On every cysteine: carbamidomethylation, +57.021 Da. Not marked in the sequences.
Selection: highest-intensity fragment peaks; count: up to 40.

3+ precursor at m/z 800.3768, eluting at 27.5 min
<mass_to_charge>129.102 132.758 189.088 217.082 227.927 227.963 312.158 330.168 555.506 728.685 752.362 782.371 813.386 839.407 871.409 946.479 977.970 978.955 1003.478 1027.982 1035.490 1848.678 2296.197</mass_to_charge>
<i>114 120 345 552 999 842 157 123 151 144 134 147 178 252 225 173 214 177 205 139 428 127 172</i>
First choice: SELDTIDSQHRVHEDIEM(+15.99)TK [0.90]
Elemental formula: C98H159N29O39S; Monoisotopic mass: 2398.1071 Da; Mass error: +0.6 ppm; Share of listed intensity explained: 37%; Bonds covered: 5 of 19; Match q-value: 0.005
Assigned peaks: b2+ (217.08); y17++ (1035.49); a2+ (189.09); y16++ (977.97); y13++ (813.39); b3-H2O+ (312.16); y6+ (752.36); b3+ (330.17); y1-H2O+ (129.10)

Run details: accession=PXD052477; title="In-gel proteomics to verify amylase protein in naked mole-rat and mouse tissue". Species in the dataset: Mus musculus and Heterocephalus glaber. Sample conditions: extract: in-gel tryptic digest. The proteins were cleaved with trypsin. These are HCD spectra acquired on Orbitrap Exploris 480.